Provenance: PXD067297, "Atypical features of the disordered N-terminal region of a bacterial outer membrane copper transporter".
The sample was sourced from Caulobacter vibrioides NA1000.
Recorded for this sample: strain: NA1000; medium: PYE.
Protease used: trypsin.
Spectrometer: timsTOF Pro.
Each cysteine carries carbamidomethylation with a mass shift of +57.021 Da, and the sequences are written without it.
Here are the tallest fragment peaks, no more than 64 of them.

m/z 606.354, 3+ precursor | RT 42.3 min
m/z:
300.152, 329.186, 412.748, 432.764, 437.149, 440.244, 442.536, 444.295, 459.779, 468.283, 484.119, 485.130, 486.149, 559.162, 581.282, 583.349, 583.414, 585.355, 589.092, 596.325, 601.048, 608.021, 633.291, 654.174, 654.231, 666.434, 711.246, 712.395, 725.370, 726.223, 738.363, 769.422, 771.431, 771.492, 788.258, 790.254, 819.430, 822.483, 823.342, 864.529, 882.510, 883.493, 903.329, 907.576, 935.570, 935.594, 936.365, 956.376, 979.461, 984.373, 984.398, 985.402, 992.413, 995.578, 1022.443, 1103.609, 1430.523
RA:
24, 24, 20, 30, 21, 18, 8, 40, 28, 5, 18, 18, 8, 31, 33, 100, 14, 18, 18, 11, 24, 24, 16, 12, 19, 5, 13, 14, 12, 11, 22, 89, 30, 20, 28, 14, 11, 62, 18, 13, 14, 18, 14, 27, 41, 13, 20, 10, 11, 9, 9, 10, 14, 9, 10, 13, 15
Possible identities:
1. GAIVRDPILIGEPITPR [0.90]
Elemental formula: C82H141N23O23; Backbone bonds with an ion: 5 of 16; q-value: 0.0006; Protein: Pilus assembly protein CpaB (cpaB, A0A0H3CC71); Residues: 125-141; Protein's organism: Caulobacter vibrioides; Measured neutral mass: 1816.040 Da; Cleavage: one end was not made by the enzyme; Order taken from the database: G1-I8, P13-R17
Marked peaks: {"583.349": "y5", "769.422": "y7", "822.483": "b8", "935.570": "b9", "459.779": "b9-NH3^2", "907.576": "a9", "300.152": "internal-IGE", "712.395": "y6", "882.510": "y8", "995.578": "y9", "468.283": "b9^2"}